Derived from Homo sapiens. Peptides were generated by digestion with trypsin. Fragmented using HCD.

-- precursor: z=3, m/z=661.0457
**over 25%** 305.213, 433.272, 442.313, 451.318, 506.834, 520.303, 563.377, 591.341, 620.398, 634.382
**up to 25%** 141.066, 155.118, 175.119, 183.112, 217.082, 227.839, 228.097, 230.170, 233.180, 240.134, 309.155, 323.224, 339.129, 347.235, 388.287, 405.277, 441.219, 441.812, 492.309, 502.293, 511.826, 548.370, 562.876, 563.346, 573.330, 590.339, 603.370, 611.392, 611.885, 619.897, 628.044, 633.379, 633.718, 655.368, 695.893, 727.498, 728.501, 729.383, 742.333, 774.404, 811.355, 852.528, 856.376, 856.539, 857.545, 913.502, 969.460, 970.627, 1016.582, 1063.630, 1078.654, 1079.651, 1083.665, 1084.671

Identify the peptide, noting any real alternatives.
(tmtpro)-QSAC(triox)NLEK(tmtpro)K(tmtpro)
Match confidence: 90%
Also possible: n/a

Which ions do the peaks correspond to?
305.21 intact tag; 405.28 a1; 433.27 b1; 442.31 y2^2+; 451.32 y1; 492.31 a2; 502.29 b2-H2O; 506.83 y3^2+; 520.30 b2; 563.35 a3; 563.38 y4^2+; 573.33 b3-H2O; 591.34 b3; 611.39 y5-H2O^2+; 611.89 y5-NH3^2+; 620.40 y5^2+; 655.37 prec-NH3^3+; 695.89 y6^2+; 742.33 b4; 856.38 b5; 969.46 b6

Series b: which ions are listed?
b1, b2, b3, b4, b5 and b6.

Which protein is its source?
Myosin-9 (MYH9, P35579), residues 1434 to 1442.

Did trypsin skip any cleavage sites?
The enzyme failed to cut after K8, giving a count of 1.

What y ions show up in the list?
y1, y2, y3, y4, y5 and y6.